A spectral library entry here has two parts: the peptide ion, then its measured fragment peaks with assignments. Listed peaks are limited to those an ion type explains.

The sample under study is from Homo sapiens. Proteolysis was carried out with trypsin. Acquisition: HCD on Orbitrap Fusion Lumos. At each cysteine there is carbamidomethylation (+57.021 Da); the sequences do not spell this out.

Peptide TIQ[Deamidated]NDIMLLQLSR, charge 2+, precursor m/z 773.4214
175.120/9 (y_1)
187.145/100 (a_2)
197.130/3 (b_2-H2O)
201.125/3 (int LS)
215.140/29 (b_2)
217.136/4 (int IM-CO)
230.078/4 (int ND)
242.151/3 (int LQ)
243.135/4 (int IQ[Deamidated])
244.093/3 (int Q[Deamidated]N)
245.130/5 (int IM)
262.152/9 (y_2)
343.162/5 (int NDI)
344.182/4 (b_3)
358.216/3 (int IML)
359.121/11 (int Q[Deamidated]ND)
375.237/11 (y_3)
458.230/3 (b_4)
472.205/5 (int IQ[Deamidated]ND)
486.266/3 (y_4-NH3)
503.296/21 (y_4)
555.249/5 (b_5-H2O)
556.227/6 (b_5-NH3)
573.256/9 (b_5)
616.381/31 (y_5)
669.307/3 (b_6-NH3)
729.464/36 (y_6)
860.505/78 (y_7)
973.588/28 (y_8)
1088.614/22 (y_9)
1185.626/4 (y_10-NH3)
1202.657/36 (y_10)
1313.700/7 (y_11-H2O)
1314.682/11 (y_11-NH3)
1331.700/62 (y_11)
ID confidence: 99%